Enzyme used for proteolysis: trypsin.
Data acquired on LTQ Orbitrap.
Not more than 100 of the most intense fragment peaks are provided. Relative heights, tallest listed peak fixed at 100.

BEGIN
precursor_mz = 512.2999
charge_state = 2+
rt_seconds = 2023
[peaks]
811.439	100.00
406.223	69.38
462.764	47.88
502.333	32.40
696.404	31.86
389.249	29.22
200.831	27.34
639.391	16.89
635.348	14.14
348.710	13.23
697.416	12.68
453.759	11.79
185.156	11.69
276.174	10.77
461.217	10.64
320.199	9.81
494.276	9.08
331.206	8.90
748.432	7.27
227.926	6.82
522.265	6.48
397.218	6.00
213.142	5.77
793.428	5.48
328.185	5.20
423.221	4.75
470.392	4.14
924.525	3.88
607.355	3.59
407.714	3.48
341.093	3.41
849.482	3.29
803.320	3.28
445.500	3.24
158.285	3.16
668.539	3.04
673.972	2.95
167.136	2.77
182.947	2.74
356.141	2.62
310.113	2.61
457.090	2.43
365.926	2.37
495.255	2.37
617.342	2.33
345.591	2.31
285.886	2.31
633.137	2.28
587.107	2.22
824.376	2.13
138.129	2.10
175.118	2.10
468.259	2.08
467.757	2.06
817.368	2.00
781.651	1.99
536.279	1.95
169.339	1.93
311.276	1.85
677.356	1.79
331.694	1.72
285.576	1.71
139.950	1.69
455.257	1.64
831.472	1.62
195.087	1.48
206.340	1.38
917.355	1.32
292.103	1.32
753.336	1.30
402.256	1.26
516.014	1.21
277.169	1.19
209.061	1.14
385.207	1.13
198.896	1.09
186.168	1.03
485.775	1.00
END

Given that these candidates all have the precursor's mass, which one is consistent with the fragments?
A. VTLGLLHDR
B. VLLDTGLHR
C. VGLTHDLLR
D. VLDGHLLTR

The answer is D. Matched b and y ions: 4 for A, 6 for B, 4 for C and 16 for D.

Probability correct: 99%
Annotation: 175.118 y1+ | 389.249 y3+ | 502.333 y4+ | 639.391 y5+ | 320.199 y5++ | 348.710 y6++ | 811.439 y7+ | 406.223 y7++ | 924.525 y8+ | 462.764 y8++ | 328.185 b3+ | 385.207 b4+ | 522.265 b5+ | 635.348 b6+ | 748.432 b7+ | 849.482 b8+ | 793.428 y7-H2O+ | 397.218 y7-H2O++ | 453.759 y8-H2O++ | 617.342 b6-H2O+ | 831.472 b8-H2O+ | 607.355 a6+ | 195.087 GH internal | 310.113 DGH internal